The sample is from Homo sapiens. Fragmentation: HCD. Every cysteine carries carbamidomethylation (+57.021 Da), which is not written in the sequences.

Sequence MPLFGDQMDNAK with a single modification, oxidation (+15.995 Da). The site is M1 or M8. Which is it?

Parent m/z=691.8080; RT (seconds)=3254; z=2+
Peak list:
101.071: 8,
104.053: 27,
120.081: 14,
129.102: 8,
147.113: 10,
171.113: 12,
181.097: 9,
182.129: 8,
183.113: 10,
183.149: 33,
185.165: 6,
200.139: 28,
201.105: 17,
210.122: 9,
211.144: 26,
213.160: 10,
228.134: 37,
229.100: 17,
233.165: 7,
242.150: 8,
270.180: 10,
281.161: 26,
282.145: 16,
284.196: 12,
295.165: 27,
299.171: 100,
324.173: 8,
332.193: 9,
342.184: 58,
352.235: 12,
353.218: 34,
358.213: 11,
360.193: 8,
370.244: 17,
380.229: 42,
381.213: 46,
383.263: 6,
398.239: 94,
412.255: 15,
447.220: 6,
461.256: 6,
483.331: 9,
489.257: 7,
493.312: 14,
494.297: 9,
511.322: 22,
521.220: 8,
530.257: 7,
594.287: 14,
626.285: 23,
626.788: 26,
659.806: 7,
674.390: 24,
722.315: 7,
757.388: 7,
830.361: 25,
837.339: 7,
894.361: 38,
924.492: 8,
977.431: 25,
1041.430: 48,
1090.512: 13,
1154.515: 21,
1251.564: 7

M8 is the modified position, so the peptide reads MPLFGDQM[Oxidation]DNAK. It is M8, and not M1, that fits b3+ at 342.184, y8+ at 894.361 and y9+ at 1041.430.

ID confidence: 0.99
Fragment annotation:
  342.184 b3+
  1041.430 y9+
  894.361 y8+
  200.139 y2-H2O+
  104.053 M immonium
  626.788 y11++ isotope
  977.431 y9-CH4SO+
  830.361 y8-CH4SO+
  626.285 y11++
  1154.515 y10+
  201.105 a2+
  229.100 b2+
  594.287 y11-CH4SO++
  120.081 F immonium
  1090.512 y10-CH4SO+
  358.213 PLF internal
  147.113 y1+
  332.193 y3+
  101.071 Q immonium
  324.173 b3-H2O+
  521.220 y9++
  129.102 y1-H2O+
  722.315 y6+
  489.257 b4+
  659.806 prec-CH4SO++
  1251.564 y11+
  837.339 y7+
  530.257 y5-CH4SO+
  461.256 a4+
  447.220 y4+